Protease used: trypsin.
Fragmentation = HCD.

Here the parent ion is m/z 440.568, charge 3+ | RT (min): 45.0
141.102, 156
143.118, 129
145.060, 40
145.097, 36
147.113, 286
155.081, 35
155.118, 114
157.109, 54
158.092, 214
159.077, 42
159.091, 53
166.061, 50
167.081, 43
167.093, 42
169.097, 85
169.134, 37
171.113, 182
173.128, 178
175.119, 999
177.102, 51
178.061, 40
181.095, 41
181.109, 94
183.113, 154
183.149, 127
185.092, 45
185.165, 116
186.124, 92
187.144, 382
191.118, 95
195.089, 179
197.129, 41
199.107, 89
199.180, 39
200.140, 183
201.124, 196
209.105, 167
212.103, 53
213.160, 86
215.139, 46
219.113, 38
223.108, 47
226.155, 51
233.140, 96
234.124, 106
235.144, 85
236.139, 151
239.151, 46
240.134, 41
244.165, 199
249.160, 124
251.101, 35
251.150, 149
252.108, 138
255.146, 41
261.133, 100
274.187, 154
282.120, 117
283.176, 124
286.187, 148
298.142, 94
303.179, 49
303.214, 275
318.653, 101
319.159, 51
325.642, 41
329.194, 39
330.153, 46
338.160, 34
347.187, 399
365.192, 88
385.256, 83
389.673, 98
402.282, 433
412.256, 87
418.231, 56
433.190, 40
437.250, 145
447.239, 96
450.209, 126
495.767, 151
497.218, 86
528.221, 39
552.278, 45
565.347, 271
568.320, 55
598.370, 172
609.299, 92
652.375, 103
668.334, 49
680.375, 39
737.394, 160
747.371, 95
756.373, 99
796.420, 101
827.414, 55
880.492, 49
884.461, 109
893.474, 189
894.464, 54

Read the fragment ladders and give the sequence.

A neutral mass of 1318.682 Da follows from the precursor at m/z 440.568 with charge 3+.

y series, read from the C-terminus, beginning at water plus a proton (19.018):
y1 147.113: +128.095 = K
y2 303.214: +156.101 = R
y3 402.282: +99.068 = V
y4 565.347: +163.065 = Y
y5 680.375: +115.028 = D
y6 737.394: +57.019 = G
y7 884.461: +147.067 = F
Last y ion to whole peptide (MH+): 435.23 = an unassigned stretch

What the steps support is (435.23 Da)FGDYVRK; they leave the rest open.

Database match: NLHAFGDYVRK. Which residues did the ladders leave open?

Gap 435.23 -> NLHA (435.223)
Whole peptide: calculated 1318.678 Da, measured 1318.682.

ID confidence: 0.99
What each peak is: y1 (147.113); y2 (303.214); y3 (402.282); y4 (565.347); y4(2+) (283.176); y5 (680.375); y6 (737.394); y7 (884.461); b3 (365.192); y2-NH3 (286.187); y3-NH3 (385.256); b3-H2O (347.187); a2 (200.140)